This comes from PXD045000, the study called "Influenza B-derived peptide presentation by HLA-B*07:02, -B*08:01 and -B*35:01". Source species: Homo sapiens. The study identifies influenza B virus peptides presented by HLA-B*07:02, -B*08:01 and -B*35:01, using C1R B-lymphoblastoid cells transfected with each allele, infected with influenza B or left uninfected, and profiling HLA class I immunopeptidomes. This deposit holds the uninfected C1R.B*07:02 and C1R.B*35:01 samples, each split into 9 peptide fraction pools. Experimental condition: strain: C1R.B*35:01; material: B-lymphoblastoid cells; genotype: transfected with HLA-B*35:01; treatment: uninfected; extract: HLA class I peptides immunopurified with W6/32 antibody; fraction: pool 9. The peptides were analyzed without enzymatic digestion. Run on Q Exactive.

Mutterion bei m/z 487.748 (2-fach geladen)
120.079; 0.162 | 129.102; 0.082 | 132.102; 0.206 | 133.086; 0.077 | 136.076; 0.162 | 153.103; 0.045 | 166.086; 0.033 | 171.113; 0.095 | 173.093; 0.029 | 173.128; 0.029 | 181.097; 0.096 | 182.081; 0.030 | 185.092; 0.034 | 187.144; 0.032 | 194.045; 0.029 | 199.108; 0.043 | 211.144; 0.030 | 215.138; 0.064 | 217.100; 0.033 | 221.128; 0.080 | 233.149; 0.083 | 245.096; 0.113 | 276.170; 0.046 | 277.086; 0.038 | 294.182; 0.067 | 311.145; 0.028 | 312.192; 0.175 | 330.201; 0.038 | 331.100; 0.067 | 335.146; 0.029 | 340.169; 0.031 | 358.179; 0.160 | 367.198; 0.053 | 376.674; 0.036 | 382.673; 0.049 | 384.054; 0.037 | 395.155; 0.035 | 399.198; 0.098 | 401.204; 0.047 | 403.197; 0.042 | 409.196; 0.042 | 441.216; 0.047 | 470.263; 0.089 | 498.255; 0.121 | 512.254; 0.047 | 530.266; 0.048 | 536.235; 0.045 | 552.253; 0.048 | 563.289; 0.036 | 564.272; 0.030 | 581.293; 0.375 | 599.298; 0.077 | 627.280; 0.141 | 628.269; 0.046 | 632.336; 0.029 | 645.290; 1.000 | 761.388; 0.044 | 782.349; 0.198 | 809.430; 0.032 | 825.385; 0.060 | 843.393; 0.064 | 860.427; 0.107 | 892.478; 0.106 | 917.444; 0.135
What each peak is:
132.102 y1
233.149 y2
330.201 y3
245.096 b2
358.179 b3
530.266 b5
645.290 b6
843.393 b8
215.138 y2-H2O
312.192 y3-H2O
498.255 y5-H2O
599.298 y6-H2O
181.097 b2-CH4SO
294.182 b3-CH4SO
340.169 b3-H2O
441.216 b4-H2O
512.254 b5-H2O
581.293 b6-CH4SO
627.280 b6-H2O
825.385 b8-H2O
217.100 a2
171.113 PT-CO internal
173.093 TA internal
199.108 PT internal
211.144 PL internal
401.204 LTAD internal
Sequences that fit:
  M(+15.99)PLTADPTL (98%)
PTMs: oxidation on M1 | Chemical formula: C42H71N9O15S | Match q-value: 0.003 | Organism: Homo sapiens | Precursor neutral mass: 973.481 Da